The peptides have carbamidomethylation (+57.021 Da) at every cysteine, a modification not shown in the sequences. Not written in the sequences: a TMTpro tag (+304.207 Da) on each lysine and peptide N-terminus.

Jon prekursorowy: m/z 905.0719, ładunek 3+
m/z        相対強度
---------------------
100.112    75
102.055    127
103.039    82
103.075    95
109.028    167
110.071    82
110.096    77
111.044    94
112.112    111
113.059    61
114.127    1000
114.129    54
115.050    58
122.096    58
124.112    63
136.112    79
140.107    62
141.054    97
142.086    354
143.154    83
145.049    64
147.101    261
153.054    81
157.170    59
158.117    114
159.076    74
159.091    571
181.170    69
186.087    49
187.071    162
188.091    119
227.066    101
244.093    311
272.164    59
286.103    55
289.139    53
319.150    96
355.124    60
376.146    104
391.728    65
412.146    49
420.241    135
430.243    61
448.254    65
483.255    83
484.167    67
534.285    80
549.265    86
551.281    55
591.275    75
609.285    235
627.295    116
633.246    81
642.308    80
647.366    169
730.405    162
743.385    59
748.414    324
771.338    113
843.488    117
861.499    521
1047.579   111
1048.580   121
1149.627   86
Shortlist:
1) DNLTLWTSDTQGDEAEAGEGGEN (90%)
Molecular formula: C105[13C]7H170N28[15N]2O48 | Calculated monoisotopic mass: 2712.1959 Da | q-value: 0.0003 | Source protein: 14-3-3 protein zeta/delta (YWHAZ, P63104) | Observed mass: 2712.194 Da
Annotated peaks: y4 = 376.146 | y7 +AGE = 633.246 | b1 +D = 420.241 | b2 +N = 534.285 | b3 +L = 647.366 | b4 +T = 748.414 | b5 +L = 861.499 | b6 +W = 1047.579 | y1-H2O = 115.050 | y2-H2O = 244.093 | b4-H2O = 730.405 | b5-H2O = 843.488 | Imm-E = 102.055 | Imm-W = 159.091 | b6 iso1 = 1048.580

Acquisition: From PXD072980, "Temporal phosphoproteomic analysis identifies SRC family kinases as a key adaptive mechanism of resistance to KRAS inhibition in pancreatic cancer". In terms of species, the sample is from Homo sapiens. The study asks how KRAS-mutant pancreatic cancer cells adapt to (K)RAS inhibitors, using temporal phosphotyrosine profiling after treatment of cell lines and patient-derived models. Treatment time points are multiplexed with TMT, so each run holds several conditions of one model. Tryptic peptides TMT-labelled and pooled; phosphotyrosine immunoprecipitation (4G10, PT66) then Fe-NTA cleanup; C18 capillary nanoLC, DDA on Orbitrap Exploris 480; crude total peptides run on Q Exactive Plus for channel normalisation. Conditions of this sample: strain: SW1990; material: pancreatic cancer cells. The enzyme used for digestion was trypsin. Measured on Orbitrap Exploris 480 (HCD).